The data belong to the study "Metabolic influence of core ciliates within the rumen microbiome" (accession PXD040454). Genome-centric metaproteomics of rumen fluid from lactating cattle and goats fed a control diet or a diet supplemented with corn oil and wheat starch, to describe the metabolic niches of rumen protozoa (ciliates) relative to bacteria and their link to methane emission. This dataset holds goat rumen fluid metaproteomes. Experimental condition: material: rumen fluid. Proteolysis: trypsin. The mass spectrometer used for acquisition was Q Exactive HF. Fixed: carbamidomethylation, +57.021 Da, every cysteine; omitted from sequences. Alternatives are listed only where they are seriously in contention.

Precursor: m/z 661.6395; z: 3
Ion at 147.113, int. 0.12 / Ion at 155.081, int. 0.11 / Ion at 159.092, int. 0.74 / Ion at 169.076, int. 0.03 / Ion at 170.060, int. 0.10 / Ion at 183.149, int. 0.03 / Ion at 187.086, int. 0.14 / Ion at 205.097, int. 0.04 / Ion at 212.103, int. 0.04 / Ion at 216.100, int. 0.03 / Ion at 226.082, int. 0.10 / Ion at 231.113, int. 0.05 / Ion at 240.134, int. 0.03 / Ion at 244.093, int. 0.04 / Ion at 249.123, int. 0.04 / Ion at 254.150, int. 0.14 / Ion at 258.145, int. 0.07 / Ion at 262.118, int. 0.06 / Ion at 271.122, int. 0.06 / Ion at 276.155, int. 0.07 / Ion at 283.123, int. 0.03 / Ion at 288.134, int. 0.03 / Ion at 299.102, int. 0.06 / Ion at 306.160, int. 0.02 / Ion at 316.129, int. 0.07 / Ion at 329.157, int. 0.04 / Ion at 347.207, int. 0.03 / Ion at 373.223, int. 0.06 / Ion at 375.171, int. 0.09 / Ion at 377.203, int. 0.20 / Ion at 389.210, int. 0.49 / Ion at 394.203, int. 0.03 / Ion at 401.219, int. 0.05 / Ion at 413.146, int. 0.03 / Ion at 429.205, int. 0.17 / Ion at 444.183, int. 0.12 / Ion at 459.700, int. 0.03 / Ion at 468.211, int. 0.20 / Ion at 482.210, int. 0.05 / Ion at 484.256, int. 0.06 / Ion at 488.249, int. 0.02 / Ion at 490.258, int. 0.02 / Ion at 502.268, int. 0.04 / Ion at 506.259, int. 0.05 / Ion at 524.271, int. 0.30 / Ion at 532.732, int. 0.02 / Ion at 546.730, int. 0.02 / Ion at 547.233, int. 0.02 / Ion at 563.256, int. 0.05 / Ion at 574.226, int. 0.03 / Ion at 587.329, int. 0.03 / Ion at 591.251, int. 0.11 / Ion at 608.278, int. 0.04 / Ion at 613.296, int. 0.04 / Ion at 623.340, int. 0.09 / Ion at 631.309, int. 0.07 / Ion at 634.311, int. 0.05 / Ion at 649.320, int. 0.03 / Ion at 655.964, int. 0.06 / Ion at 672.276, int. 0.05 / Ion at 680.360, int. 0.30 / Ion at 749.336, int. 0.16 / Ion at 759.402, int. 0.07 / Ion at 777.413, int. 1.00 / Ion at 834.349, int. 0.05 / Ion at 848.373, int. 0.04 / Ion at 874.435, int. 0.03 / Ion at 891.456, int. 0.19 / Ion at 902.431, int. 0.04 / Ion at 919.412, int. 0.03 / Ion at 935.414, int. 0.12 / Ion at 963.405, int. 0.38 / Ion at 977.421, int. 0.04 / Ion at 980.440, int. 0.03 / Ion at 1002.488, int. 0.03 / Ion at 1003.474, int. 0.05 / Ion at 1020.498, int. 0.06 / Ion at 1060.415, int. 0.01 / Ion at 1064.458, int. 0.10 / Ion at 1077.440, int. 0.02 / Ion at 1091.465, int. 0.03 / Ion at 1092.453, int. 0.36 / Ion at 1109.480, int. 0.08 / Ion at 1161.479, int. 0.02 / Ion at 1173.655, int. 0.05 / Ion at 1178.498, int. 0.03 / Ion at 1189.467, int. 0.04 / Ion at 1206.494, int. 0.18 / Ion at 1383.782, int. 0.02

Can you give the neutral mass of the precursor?
Take the m/z, subtract 1.00728, multiply what remains by 3, and you get 1981.897 Da.

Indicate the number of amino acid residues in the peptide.
A total of 16 residues.

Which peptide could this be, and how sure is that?
DGDRFWWENPGVFTEK (very high)

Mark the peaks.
{"147.113": "y_1", "155.081": "internal-PG", "159.092": "imm W", "212.103": "internal-NP", "226.082": "internal-EN-H2O", "231.113": "internal-FT-H2O", "244.093": "internal-EN", "249.123": "internal-FT", "254.150": "internal-PGV", "258.145": "y_2-H2O", "276.155": "y_2", "288.134": "internal-WE-CO", "316.129": "internal-WE", "329.157": "internal-GDR", "377.203": "y_3", "389.210": "y_7^2+", "401.219": "internal-PGVF", "444.183": "b_4", "482.210": "b_7^2+", "490.258": "internal-RFW", "502.268": "internal-PGVFT", "506.259": "y_4-H2O", "524.271": "y_4", "546.730": "b_8^2+", "547.233": "b_8^2+ 13C", "563.256": "a_5", "574.226": "b_5-NH3", "591.251": "b_5", "623.340": "y_5", "631.309": "internal-PGVFTE", "655.964": "precursor-NH3^3+", "672.276": "b_11-NH3^2+", "680.360": "y_6", "759.402": "y_7-H2O", "777.413": "y_7", "874.435": "y_8-NH3", "891.456": "y_8", "935.414": "a_7", "963.405": "b_7", "1002.488": "y_9-H2O", "1003.474": "y_9-NH3", "1020.498": "y_9", "1064.458": "a_8", "1092.453": "b_8", "1178.498": "a_9", "1189.467": "b_9-NH3", "1206.494": "b_9"}

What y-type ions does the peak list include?
y1, y2, y3, y4, y5, y6, y7, y8 and y9.

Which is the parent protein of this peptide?
Lactoperoxidase (LPO, A0A452E9Y6), residues 641 to 656 (other genes whose proteins hold it: 2).

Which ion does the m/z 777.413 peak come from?
It is y_7 at m/z 777.413: the last 7 residues (PGVFTEK), charge 1+.

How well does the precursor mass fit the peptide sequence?
Theoretical m/z 661.6392; mass error +0.4 ppm.